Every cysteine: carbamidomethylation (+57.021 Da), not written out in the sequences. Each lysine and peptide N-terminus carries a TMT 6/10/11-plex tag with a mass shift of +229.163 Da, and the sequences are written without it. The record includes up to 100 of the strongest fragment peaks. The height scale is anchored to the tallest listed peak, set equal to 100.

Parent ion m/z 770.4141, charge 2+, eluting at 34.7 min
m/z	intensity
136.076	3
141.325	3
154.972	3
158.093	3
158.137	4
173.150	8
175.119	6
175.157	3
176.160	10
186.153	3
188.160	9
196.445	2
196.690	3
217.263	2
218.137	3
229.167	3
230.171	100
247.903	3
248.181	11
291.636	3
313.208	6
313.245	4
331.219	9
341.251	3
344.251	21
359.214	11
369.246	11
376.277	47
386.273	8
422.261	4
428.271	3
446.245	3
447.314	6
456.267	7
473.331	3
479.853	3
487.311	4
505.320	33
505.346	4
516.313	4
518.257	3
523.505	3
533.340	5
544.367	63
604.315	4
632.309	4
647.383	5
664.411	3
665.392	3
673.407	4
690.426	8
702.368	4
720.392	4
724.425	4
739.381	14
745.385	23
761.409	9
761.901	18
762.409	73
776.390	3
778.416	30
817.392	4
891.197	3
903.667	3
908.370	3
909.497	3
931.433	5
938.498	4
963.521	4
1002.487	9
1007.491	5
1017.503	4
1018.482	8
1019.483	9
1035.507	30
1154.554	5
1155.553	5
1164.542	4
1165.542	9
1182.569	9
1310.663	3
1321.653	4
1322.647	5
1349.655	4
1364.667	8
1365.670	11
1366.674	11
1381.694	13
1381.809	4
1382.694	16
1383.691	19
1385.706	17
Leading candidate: RFNDGTDEK [99%]
Modifications: only the fixed ones | Formula: C60[13C]8H108N16[15N]2O22 | Monoisotopic mass: 1538.8095 Da | Precursor mass error: +2.7 ppm | Backbone bonds with an ion: 6 of 8 | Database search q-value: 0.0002 | Neutral mass: 1538.814 Da
Interpreted peaks: {"intact tag": 230.171, "b4": 762.409, "y1": 376.277, "y2": 505.320, "b7": 1035.507, "y5": 778.416, "b4-NH3": 745.385, "precursor-NH3 2+": 761.901, "b7-NH3 isotope": 1019.483, "precursor-H2O 2+": 761.409, "b7-NH3": 1018.482, "b1": 386.273, "b2": 533.340, "y7": 1007.491, "y8 isotope": 1155.553, "y8": 1154.554, "b3": 647.383, "b2-NH3": 516.313, "a2": 505.346, "y2-H2O": 487.311, "b7-H2O": 1017.503, "b8": 1164.542, "b7 2+": 518.257}

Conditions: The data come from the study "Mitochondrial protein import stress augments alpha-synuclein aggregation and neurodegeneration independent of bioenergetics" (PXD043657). Sample source (organism): Mus musculus. The proteins were cleaved with trypsin. Acquisition was done on Orbitrap Fusion Lumos.